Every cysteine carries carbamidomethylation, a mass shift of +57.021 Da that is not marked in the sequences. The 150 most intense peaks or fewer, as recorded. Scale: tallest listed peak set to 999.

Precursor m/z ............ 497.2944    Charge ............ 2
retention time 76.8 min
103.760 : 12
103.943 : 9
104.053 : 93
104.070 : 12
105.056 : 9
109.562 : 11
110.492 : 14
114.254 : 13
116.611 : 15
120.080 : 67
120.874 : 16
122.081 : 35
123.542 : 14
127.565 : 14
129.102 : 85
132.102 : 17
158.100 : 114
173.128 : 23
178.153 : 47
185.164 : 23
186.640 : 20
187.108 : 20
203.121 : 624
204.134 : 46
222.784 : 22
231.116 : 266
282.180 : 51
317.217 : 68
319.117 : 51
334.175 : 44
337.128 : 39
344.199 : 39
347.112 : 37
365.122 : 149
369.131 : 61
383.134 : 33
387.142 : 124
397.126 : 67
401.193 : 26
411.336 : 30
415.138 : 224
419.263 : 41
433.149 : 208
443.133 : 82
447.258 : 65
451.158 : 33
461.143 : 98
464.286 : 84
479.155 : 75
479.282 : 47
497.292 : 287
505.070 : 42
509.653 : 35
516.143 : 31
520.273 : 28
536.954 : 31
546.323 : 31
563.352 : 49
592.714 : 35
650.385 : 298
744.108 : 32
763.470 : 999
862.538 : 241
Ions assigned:
y(2) +GK	204.134
y(3) +I	317.217
y(4) +F	464.286
y(5) +V	563.352
y(5)^2	282.180
y(6) +S	650.385
y(7) +L	763.470
y(8) +V	862.538
b(2) +MV	231.116
b(3) +L	344.199
y(1)-H2O	129.102
y(2)-NH3	187.108
y(4)-NH3	447.258
y(5)-NH3	546.323
a(2)	203.121
precursor^2	497.292
internal-SVF	334.175
M immonium	104.053
F immonium	120.080
M immonium+i	105.056
Top hit: MVLSVFIGK (confidence 99%)
Elemental formula: C47H80N10O11S
Intensity explained: 62%
Backbone bonds with an ion: 7 of 8
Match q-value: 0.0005
Species: Homo sapiens
Observed mass: 992.574 Da

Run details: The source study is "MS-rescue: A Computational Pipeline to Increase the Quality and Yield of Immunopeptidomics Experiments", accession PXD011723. Derived from Homo sapiens. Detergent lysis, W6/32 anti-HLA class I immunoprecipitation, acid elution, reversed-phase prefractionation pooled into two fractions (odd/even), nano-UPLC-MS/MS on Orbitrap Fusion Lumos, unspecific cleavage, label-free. Recorded for this sample: strain: Jurkat; material: cells; health: T-cell acute lymphoblastic leukemia; treatment: lysis with Triton X-100; dose: 0.113% (w/v); detergent concentration: high relative to critical micelle concentration; extract: HLA class I immunoprecipitation (W6/32); fraction: pooled odd fractions. The samples were not digested with a protease. What were the spectra measured on? Orbitrap Fusion Lumos.